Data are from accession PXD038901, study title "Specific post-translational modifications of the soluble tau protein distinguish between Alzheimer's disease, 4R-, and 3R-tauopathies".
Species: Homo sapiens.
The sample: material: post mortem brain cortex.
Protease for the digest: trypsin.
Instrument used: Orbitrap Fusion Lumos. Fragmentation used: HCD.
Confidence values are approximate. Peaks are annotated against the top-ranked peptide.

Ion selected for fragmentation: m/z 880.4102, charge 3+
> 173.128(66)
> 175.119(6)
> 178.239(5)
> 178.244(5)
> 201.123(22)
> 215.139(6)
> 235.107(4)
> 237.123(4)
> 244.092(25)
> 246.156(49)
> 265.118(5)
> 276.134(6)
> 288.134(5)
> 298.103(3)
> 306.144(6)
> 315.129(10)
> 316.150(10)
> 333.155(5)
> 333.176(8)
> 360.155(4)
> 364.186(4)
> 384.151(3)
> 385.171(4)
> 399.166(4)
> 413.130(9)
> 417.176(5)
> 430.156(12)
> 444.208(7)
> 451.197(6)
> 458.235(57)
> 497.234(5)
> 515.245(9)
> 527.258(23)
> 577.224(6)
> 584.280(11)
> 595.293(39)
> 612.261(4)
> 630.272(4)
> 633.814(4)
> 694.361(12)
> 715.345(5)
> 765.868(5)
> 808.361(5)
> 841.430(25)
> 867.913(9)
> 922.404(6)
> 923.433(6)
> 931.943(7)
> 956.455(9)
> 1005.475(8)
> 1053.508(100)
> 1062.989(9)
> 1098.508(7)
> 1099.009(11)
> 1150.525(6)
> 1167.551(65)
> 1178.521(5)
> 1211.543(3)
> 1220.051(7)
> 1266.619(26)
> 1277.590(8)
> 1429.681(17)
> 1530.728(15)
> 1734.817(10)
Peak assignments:
175.12  y1 +R
246.16  y2 +A
458.24  y4 +PD
595.29  y5 +H
694.36  y6 +V
841.43  y7 +F
956.46  y8 +D
1053.51  y9 +P
527.26  y9^2
1167.55  y10 +N
584.28  y10^2
1266.62  y11 +V
633.81  y11^2
1429.68  y12 +Y
715.35  y12^2
1530.73  y13 +T
765.87  y13^2
1734.82  y15 +GF
867.91  y15^2
931.94  y16^2 +Q
1005.48  y17^2 +F
1062.99  y18^2 +D
1098.51  y19^2 +A
1220.05  y21^2 +DQ
201.12  b2 +SI
316.15  b3 +D
444.21  b4 +Q
515.25  b5 +A
630.27  b6 +D
1150.53  y10-NH3
923.43  y16-NH3^2
1211.54  y21-NH3^2
497.23  b5-H2O
612.26  b6-H2O
173.13  a2
237.12  int. TY-CO
244.09  int. DQ
265.12  int. TY
276.13  int. FQ
288.13  int. GFT-H2O
306.14  int. GFT
315.13  int. DQA
333.16  int. FQG
360.16  int. PDF
364.19  int. TYV
430.16  int. DQAD
1099.01  y19^2+i
Best hit: SIDQADFQGFTYVNPDFVHPDAR
Est. probability: 99%
Other possibilities: none close
Modified residues: none
Chemical formula: C119H167N31O38
Precursor mass error: -0.0 ppm
Explained intensity: 90%
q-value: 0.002
Source protein: Protein kinase C gamma type (PRKCG, P05129)
Taxon: Homo sapiens
Neutral mass: 2638.209 Da
Stretches of unproven order: S1-I2, G9-F10, P20-D21